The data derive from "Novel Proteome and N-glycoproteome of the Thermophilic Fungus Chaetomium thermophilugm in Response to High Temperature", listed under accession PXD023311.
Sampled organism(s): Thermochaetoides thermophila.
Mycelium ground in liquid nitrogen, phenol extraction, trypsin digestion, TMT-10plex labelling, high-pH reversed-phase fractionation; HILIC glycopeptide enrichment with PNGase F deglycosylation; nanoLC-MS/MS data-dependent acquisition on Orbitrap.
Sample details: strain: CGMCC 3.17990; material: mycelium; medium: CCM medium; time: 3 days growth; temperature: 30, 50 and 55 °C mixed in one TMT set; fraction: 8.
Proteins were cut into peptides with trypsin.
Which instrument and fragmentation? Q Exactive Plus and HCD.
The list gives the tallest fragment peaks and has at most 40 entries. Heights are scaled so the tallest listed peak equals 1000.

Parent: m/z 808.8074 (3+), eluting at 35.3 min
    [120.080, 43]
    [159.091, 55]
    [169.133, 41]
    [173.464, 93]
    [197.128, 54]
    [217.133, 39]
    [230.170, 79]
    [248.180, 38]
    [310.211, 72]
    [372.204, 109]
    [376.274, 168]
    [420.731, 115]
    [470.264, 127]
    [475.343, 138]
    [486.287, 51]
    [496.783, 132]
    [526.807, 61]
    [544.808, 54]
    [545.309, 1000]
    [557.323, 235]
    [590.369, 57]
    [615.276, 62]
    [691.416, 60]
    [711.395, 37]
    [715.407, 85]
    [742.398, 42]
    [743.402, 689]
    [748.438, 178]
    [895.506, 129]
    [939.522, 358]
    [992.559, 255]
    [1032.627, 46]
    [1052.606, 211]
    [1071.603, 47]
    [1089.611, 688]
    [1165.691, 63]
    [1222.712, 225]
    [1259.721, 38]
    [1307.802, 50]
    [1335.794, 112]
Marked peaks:
545.309	y8^2
743.402	b4
1089.611	y8
939.522	b6
992.559	y7
557.323	b3
1222.712	b9
1052.606	b7
748.438	y5
376.274	y1
475.343	y2
496.783	y7^2
895.506	y6
1335.794	b10
715.407	a4
230.170	whole tag
310.211	PVL internal
1165.691	b8
615.276	PPFGTD internal
691.416	y4
590.369	y3
159.091	Imm-W
197.128	PV internal
486.287	b2
1307.802	a10
1071.603	y8-H2O
120.080	Imm-F
169.133	PV-CO internal
1259.721	y10
Possible identities:
  (tmt)-QQAWPVLLGLPPFGTDVK(tmt) (prob. 99%)
Chemical formula: C110[13C]8H184N24[15N]2O28; Calculated monoisotopic mass: 2423.3982 Da; Matched intensity: 88%; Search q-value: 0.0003; Protein match: Rab GTPase activator-like protein (CTHT_0029820, G0S8G7); Position in protein: 81-98; Organism: Chaetomium thermophilum; Neutral mass: 2423.400 Da; Order not shown by the fragments: Q1-Q2, P5-V6